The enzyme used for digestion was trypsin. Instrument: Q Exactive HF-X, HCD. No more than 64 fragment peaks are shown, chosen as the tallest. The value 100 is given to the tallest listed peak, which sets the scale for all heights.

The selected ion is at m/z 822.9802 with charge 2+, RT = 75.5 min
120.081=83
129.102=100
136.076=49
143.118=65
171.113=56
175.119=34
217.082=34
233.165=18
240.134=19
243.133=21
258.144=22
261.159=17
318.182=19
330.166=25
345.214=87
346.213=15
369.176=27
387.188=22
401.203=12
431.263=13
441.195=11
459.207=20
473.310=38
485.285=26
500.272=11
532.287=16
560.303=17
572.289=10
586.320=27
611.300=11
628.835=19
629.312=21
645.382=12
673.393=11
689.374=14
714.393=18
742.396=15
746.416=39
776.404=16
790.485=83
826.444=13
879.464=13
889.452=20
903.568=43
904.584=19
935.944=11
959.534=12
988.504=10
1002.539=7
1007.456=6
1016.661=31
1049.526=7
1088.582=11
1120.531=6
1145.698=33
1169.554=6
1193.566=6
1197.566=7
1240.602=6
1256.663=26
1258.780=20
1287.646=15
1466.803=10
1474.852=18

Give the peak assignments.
[(345.214, "y(3) +PTK"), (473.310, "y(4) +K"), (790.485, "y(7) +GFI"), (903.568, "y(8) +L"), (1016.661, "y(9) +L"), (1145.698, "y(10) +E"), (1258.780, "y(11) +L"), (1474.852, "y(13) +SE"), (171.113, "b(2) +AV"), (258.144, "b(3) +S"), (387.188, "b(4) +E"), (500.272, "b(5) +L"), (629.312, "b(6) +E"), (742.396, "b(7) +L"), (129.102, "y(1)-H2O"), (240.134, "b(3)-H2O"), (369.176, "b(4)-H2O"), (611.300, "b(6)-H2O"), (143.118, "a(2)"), (217.082, "internal SE"), (233.165, "internal FI-CO"), (243.133, "internal EL"), (261.159, "internal FI"), (318.182, "internal LGF"), (330.166, "internal SEL"), (431.263, "internal LLGF"), (459.207, "internal SELE"), (120.081, "Imm-F")]

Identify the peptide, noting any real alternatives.
AVSELELLGFIKPTK, 99%

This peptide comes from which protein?
Origin recognition complex subunit 3 (Orc3, Q9JK30), residues 687 to 701.

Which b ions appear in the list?
b2, b3, b4, b5, b6 and b7.

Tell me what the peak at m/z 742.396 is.
For m/z 742.396, the assignment is b(7): the first 7 residues (AVSELEL), charge 1+.

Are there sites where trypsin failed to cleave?
Zero missed sites.